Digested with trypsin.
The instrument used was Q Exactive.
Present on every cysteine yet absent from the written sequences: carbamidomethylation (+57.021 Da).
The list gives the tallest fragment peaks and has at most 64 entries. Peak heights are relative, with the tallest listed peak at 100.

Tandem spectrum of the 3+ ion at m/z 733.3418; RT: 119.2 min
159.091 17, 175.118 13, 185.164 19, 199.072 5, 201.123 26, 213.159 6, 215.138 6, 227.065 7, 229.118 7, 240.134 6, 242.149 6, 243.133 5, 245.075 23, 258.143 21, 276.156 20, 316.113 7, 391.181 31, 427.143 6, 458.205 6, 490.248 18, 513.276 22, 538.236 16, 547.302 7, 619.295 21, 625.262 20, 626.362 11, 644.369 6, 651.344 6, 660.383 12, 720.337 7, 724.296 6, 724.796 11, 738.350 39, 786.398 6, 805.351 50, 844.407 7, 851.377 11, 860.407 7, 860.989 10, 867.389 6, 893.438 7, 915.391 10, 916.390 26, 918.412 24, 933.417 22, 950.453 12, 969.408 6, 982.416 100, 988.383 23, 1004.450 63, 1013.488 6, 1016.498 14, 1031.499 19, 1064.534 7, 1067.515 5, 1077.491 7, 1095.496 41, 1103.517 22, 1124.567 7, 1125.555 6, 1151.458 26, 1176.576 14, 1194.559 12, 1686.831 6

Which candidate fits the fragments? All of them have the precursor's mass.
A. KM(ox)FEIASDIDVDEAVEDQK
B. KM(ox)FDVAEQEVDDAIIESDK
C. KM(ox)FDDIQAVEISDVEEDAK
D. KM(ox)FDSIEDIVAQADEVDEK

D
Match counts for b and y ions: 1 for A, 1 for B, 3 for C and 15 for D.

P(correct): 99%
Ions assigned:
* 185.164 = internal-IV-28
* 201.123 = internal-SI
* 213.159 = internal-IV
* 215.138 = internal-IE-28
* 227.065 = internal-ED-18
* 229.118 = internal-DI
* 243.133 = internal-IE
* 245.075 = internal-ED
* 258.143 = y2-18
* 276.156 = y2
* 316.113 = internal-ADE
* 391.181 = y3
* 458.205 = y8-18(2+)
* 490.248 = y4
* 538.236 = b4
* 619.295 = y5
* 625.262 = b5
* 720.337 = b6-18
* 738.350 = b6
* 805.351 = y7
* 867.389 = b7
* 915.391 = y8-18
* 916.390 = y8-17
* 918.412 = b8-64
* 933.417 = y8
* 982.416 = b8
* 1004.450 = y9
* 1031.499 = b9-64
* 1077.491 = b9-18
* 1095.496 = b9
* 1103.517 = y10
* 1176.576 = b10-18
* 1194.559 = b10